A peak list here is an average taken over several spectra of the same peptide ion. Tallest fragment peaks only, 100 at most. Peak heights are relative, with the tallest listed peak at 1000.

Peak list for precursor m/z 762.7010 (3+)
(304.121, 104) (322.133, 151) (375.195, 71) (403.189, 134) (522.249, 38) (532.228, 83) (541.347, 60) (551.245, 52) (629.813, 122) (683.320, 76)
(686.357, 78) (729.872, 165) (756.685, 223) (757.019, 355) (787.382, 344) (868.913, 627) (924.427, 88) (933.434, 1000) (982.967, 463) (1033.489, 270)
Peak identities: y4+ 541.347; y11++ 629.813; y12++ 686.357; y13++ 729.872; y14++ 787.382; y15++ 868.913; y16++ 933.434; y17++ 982.967; y18++ 1033.489; b3+ 322.133; y16-H2O++ 924.427; b3-H2O+ 304.121; b4-H2O+ 403.189; b5-H2O+ 532.228; prec-H2O+++ 756.685; prec-NH3+++ 757.019
Suggested sequence: GYTVEYDSLLESEGSDRPLR (0.90)
Calculated monoisotopic mass: 2285.0812 Da | Explained intensity: 95% | Bonds covered: 9 of 19 | Order taken from the database: G1-Y2, L10-D16, R17-R20

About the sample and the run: Organism: Zea mays. Fragmented using CID.